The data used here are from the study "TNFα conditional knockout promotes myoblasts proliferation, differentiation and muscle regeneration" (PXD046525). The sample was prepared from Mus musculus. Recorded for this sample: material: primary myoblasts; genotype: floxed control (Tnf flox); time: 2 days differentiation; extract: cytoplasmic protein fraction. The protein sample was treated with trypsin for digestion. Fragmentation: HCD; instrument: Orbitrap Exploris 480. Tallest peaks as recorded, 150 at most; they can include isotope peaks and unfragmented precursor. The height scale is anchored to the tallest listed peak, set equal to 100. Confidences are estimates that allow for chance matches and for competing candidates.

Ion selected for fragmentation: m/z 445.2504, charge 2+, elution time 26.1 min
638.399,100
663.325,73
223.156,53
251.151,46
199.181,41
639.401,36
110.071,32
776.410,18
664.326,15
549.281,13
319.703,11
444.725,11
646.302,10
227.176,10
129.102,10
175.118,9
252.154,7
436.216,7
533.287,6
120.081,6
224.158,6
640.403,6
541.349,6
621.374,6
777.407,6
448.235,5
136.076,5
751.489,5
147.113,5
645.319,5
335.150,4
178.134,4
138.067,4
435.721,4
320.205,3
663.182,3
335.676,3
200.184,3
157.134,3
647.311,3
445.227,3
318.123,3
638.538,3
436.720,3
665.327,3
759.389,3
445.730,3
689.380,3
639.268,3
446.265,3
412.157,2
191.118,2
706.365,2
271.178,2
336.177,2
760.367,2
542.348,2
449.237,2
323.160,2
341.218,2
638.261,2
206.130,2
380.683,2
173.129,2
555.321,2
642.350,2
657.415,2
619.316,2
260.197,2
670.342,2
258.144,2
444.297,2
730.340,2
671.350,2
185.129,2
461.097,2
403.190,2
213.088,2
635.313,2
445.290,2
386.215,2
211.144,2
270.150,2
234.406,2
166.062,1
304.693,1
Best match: LLNTLC[Carbamidomethyl]R (0.98)
PTMs: carbamidomethylation on C6 | Matched intensity: 33% | Backbone bonds with an ion: 6 of 6 | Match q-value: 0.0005 | Measured neutral mass: 888.486 Da
Interpreted peaks: y1 = 175.118, a2 = 199.181, a2 M+1 = 200.184, b2 = 227.176, y2-NH3 = 318.123, y5-H2O²⁺ = 323.160, y2 = 335.150, b3 = 341.218, y3 = 448.235, y3 M+1 = 449.237, y4 = 549.281, y5-H2O = 645.319, y5-NH3 = 646.302, y5-NH3 M+1 = 647.311, y5 = 663.325, y5 M+1 = 664.326, y5 M+2 = 665.327, y6-NH3 = 759.389, y6 = 776.410, y6 M+1 = 777.407